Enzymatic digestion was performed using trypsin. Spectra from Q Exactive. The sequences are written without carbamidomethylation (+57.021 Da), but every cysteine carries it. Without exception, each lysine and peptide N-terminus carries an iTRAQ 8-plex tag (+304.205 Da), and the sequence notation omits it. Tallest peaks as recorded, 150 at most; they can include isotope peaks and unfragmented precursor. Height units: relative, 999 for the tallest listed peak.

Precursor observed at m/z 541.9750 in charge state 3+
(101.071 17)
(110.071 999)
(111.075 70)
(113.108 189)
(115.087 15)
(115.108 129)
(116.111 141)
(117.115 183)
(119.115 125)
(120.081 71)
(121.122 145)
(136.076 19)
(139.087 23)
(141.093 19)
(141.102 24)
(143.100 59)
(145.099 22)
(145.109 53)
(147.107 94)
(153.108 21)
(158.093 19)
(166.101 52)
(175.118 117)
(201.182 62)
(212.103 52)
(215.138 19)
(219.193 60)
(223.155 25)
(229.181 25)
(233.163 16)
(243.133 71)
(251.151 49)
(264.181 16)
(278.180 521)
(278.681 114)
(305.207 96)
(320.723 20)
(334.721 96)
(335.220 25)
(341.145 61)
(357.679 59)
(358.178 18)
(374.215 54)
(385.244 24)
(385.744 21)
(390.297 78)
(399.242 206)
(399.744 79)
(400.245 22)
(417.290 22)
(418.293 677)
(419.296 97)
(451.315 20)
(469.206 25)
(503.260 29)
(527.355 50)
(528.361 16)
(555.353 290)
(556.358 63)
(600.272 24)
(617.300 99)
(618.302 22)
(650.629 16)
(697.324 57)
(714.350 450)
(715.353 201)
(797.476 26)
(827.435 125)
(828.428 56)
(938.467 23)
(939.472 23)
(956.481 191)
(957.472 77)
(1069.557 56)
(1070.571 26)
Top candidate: not identified